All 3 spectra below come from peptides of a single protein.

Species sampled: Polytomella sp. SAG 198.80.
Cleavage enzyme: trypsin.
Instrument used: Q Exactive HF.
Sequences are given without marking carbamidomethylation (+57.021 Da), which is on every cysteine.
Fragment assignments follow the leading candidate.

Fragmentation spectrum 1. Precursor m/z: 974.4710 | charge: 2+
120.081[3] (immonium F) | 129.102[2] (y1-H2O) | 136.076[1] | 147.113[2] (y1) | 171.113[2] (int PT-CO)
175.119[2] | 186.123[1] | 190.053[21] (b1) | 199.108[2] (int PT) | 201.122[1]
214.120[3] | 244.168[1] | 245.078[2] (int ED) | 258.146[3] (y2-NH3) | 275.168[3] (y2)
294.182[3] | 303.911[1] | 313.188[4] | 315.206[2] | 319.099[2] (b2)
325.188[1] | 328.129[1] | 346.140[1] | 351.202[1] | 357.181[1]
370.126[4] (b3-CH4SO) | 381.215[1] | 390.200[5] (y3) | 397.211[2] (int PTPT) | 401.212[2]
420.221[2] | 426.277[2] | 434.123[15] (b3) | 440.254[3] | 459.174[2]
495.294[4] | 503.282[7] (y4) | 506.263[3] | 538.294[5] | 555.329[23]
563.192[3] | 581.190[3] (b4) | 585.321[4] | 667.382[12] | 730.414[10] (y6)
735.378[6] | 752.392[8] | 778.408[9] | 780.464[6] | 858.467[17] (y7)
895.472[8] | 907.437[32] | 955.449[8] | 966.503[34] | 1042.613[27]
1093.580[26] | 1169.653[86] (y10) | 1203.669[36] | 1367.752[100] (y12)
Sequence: (ac)-M(ox)EDFPTPTLQNILDQK
Match probability: 99%

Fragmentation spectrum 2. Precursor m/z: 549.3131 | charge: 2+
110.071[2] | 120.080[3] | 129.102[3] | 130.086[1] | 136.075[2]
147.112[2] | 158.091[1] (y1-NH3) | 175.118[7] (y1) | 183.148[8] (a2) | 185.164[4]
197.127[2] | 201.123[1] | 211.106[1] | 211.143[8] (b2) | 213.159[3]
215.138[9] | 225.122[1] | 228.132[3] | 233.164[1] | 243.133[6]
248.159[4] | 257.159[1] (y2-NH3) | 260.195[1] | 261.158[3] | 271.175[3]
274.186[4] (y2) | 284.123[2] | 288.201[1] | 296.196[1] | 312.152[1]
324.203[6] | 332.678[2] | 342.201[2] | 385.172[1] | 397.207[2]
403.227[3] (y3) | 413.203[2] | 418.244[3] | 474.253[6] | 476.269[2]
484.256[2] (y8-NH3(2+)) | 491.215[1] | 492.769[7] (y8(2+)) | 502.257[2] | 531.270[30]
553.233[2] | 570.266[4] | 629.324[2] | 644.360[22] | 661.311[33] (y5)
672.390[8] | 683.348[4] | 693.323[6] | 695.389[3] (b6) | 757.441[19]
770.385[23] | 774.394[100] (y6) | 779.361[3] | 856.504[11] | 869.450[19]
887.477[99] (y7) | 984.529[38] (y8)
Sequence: LPLLEEEVR
Match probability: 99%
Further peaks fit a co-eluting peptide: ELVLLGPETK (2+), giving y1 147.112; b2 243.133; y2 248.159; b3 342.201; y4 474.253; y5 531.270; y6 644.360; y7 757.441; y8 856.504

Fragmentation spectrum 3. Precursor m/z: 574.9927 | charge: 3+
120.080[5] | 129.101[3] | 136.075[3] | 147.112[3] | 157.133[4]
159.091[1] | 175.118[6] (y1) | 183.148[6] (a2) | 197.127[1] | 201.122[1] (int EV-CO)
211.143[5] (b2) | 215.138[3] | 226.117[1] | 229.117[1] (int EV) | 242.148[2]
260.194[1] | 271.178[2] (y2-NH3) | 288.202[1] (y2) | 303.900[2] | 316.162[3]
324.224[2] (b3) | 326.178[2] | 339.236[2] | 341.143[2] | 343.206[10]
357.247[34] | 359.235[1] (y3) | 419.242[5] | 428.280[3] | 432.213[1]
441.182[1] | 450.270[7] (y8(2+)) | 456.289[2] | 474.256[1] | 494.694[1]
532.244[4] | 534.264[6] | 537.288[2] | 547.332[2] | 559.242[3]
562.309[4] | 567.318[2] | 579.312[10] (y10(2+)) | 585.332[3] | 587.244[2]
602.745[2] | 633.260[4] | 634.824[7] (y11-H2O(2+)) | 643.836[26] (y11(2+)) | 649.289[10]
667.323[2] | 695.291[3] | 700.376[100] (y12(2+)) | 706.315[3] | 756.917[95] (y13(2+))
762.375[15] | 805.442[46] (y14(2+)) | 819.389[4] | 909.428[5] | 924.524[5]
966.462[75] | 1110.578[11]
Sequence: LPLLEEEVRGVEALR
Match probability: 99%
Further peaks fit a co-eluting peptide: AIGFIDDMIR (2+), giving b3 242.148; y3 419.242; y4 534.264; y5 649.289; y6 762.375; y8 966.462

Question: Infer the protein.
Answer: ArsA/GET3 Anion-transporting ATPase-like domain-containing protein (PPAR00522_LOCUS7764, A0A7S0UTW4, Polytomella parva).

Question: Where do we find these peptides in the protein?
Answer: MEDFPTPTLQNILDQK (1-16), LPLLEEEVR (296-304), LPLLEEEVRGVEALR (296-310).

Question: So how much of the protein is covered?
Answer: Coverage 9% (31/353 residues).